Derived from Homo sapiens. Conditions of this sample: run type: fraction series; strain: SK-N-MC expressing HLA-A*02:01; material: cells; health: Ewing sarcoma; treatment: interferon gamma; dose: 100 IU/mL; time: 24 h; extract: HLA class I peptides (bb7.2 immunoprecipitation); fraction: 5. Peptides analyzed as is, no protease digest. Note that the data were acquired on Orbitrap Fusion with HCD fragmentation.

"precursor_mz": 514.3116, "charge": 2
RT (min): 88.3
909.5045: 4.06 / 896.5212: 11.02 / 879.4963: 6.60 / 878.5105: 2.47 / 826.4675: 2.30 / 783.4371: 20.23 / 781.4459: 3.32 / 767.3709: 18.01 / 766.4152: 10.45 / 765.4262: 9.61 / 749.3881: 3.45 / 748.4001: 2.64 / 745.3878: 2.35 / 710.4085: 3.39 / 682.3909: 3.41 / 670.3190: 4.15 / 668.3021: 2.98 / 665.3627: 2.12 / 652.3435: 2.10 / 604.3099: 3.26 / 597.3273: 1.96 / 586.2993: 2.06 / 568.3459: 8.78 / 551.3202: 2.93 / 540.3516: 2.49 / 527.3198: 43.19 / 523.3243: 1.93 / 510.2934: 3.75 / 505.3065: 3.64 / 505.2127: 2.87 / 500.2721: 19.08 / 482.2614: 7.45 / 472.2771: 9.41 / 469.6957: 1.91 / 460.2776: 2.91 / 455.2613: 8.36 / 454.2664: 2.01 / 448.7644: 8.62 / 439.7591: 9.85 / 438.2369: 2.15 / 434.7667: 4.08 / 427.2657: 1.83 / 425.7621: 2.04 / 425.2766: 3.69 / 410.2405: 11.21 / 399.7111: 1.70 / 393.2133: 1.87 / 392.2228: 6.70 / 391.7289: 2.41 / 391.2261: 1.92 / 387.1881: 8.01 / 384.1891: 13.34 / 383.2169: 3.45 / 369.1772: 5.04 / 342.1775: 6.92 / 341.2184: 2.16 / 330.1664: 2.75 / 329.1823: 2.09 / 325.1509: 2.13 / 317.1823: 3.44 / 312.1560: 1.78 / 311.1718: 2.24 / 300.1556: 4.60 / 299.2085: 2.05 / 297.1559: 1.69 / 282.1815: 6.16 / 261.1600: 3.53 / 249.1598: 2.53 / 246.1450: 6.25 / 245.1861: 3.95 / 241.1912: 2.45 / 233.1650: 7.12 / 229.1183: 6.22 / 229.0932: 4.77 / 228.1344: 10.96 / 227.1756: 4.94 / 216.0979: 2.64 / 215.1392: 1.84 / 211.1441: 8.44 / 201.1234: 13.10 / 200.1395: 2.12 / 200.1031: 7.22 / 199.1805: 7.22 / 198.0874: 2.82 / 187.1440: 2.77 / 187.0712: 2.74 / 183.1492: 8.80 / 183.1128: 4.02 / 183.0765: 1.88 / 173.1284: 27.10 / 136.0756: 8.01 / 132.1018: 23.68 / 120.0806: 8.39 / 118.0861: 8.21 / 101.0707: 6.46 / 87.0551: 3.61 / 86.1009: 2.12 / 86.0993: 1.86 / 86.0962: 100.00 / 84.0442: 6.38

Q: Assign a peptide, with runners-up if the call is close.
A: ILNNINTII (0.99)

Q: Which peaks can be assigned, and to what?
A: imm. L/I 86.10, imm. N 87.06, y_1 132.10, a_2 199.18, b_2 227.18, y_2 245.19, int(INT-H2O) 311.17, int(INT) 329.18, b_3 341.22, int(LNN) 342.18, a_4 427.27, b_4-NH3 438.24, b_4 455.26, y_4 460.28, parent-H2O++ 505.31, a_5 540.35, b_5-NH3 551.32, b_5 568.35, b_6-NH3 665.36, b_6 682.39, b_7-H2O 765.43, b_7-NH3 766.42, b_7 783.44, b_8-H2O 878.51, b_8-NH3 879.50, b_8 896.52
Another precursor seems to contribute: SLEGIPLAQV, 2+, precursor 513.80. Ions: y_1 118.09, b_2 201.12, y_2 246.15, y_3 317.18, b_3 330.17, b_4 387.19, b_5 500.27, y_5 527.32, b_6 597.33, b_7 710.41, b_8 781.45, y_8 826.47, b_9 909.50